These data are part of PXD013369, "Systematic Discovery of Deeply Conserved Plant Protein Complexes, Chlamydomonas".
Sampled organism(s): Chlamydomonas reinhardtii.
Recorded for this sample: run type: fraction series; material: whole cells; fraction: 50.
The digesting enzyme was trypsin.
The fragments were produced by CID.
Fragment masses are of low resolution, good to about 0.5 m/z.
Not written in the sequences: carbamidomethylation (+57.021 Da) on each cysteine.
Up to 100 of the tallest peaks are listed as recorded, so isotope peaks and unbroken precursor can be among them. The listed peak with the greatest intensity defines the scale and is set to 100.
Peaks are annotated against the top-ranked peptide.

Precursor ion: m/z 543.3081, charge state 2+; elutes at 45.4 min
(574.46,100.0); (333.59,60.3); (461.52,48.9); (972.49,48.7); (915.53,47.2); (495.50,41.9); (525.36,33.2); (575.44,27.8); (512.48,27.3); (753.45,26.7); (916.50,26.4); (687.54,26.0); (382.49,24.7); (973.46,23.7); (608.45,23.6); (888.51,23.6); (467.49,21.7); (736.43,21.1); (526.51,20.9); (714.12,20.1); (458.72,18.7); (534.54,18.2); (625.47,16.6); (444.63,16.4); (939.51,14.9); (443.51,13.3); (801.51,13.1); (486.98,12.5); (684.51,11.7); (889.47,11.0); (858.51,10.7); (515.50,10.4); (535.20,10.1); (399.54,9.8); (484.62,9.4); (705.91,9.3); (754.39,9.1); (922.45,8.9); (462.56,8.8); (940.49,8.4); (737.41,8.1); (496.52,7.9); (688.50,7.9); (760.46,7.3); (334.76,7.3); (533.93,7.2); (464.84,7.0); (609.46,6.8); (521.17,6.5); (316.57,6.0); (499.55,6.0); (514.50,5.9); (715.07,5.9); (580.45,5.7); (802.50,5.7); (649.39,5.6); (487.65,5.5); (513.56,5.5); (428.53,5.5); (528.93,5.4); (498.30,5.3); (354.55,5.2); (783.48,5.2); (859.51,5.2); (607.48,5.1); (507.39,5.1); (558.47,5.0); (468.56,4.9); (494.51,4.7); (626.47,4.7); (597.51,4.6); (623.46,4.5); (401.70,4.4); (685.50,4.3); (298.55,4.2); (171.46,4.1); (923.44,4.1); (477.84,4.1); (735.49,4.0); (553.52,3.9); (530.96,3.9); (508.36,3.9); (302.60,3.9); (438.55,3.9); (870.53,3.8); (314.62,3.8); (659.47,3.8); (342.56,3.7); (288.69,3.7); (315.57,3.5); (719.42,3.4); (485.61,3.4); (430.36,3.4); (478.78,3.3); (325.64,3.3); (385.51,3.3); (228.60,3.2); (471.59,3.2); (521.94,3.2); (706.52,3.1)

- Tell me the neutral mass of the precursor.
  (m/z − 1.00728) × 2 = 1084.602 Da.

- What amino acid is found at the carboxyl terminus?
  Lysine [K].

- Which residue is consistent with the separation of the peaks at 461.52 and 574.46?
  The observed gap, 112.94, agrees with the residue mass of leucine or isoleucine (L/I), 113.08.

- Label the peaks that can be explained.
  y2 +WK at 333.59, y3 +Q at 461.52, y4 +L at 574.46, y5 +I at 687.54, y6 +N at 801.51, y7 +G at 858.51, y8 +G at 915.53, y9 +G at 972.49, y9 2+ at 486.98, b6 at 512.48, b7 +L at 625.47, b8 +Q at 753.45, b9 +W at 939.51, b7-H2O at 607.48, b7-NH3 at 608.45, b8-H2O at 735.49, b8-NH3 at 736.43, prec-H2O 2+ at 534.54, y3 isotope at 462.56, b6 isotope at 513.56, y4 isotope at 575.44, b7-NH3 isotope at 609.46, b7 isotope at 626.47, y5 isotope at 688.50, b8-NH3 isotope at 737.41, b8 isotope at 754.39, y6 isotope at 802.50, y7 isotope at 859.51, y8 isotope at 916.50, b9 isotope at 940.49, y9 isotope at 973.46

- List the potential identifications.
  LGGGNILQWK
Chance of being right: 99%
Other possibilities: n/a